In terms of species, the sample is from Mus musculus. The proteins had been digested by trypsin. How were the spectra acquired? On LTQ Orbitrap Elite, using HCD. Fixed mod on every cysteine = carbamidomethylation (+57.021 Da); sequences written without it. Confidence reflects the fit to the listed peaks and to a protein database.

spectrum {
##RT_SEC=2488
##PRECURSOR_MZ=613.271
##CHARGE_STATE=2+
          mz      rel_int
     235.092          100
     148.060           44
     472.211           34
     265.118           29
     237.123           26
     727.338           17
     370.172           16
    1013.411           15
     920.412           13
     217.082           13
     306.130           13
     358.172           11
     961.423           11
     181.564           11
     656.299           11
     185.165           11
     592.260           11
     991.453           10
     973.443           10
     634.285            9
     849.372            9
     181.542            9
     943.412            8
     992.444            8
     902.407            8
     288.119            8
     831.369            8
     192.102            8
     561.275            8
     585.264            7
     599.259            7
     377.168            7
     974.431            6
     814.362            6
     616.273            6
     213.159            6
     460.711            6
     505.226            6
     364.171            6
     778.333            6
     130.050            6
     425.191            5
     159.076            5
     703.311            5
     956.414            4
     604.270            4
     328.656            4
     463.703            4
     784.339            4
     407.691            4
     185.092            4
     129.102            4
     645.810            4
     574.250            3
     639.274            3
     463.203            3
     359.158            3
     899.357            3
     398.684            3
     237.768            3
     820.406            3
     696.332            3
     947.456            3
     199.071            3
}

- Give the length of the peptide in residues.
  Peptide length = 13 residues.

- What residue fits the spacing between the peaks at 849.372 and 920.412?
  Gap: 71.040 | Match: alanine (A) | Residue mass: 71.037

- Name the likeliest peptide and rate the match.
  YTPSGQSGAAASE (prob. 99%)

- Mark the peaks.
  130.050 is y1-H2O, 148.060 is y1, 159.076 is int. AS, 185.092 is int. PS, 217.082 is y2-H2O, 235.092 is y2, 237.123 is a2, 265.118 is b2, 288.119 is y3-H2O, 306.130 is y3, 359.158 is y4-H2O, 370.172 is int. PSGQ, 377.168 is y4, 505.226 is y6, 574.250 is y7-H2O, 592.260 is y7, 604.270 is precursor-H2O(2+), 616.273 is b6-H2O, 634.285 is b6, 703.311 is b7-H2O, 778.333 is b8, 831.369 is b9-H2O, 849.372 is b9, 902.407 is b10-H2O, 920.412 is b10, 943.412 is y11-H2O, 961.423 is y11, 973.443 is b11-H2O, 974.431 is b11-NH3, 991.453 is b11

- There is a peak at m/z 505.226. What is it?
  For m/z 505.226, the assignment is y6: the last 6 residues (GAAASE), charge 1+.